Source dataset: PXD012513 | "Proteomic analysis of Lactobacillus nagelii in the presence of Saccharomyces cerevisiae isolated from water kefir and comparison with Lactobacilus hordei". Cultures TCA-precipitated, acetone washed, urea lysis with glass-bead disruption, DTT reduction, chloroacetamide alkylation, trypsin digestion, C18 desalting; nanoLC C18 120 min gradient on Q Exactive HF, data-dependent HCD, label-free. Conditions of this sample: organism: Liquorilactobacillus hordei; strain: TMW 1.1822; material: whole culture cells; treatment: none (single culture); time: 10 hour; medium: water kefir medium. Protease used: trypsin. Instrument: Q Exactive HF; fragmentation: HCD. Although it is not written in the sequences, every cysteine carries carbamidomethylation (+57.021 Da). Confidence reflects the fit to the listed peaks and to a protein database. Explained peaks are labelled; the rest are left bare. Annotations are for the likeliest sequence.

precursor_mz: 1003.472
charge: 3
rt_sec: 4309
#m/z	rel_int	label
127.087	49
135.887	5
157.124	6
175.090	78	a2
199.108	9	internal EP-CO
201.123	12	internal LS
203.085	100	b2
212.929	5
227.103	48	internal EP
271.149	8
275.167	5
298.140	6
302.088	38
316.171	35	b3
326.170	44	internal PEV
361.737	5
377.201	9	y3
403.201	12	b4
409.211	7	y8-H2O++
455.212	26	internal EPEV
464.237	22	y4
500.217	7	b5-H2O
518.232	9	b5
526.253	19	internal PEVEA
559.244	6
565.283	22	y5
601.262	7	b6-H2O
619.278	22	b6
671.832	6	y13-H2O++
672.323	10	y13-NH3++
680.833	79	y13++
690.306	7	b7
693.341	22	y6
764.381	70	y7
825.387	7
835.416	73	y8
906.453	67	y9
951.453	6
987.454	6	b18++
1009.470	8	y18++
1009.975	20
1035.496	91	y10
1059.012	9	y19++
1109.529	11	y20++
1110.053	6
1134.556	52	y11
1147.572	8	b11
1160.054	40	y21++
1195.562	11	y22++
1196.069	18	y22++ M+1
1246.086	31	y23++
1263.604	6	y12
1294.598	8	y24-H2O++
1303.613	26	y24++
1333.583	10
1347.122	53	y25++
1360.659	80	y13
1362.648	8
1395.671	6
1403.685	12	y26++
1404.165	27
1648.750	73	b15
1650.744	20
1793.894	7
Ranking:
1. AMLSDTATTVRNEEEPEVEAAAQTSTEK	high
PTMs: none; Molecular formula: C122H202N34O52S; Explained intensity: 84%; Bonds covered: 21 of 27; Source protein: Flagellar motor switch phosphatase FliY (BSQ49_10860, A0A3Q8CAC0); Position in protein: 217-244; Observed mass: 3007.394 Da; Order not fixed by the main ion series: A1-M2, N12-E15, T26-K28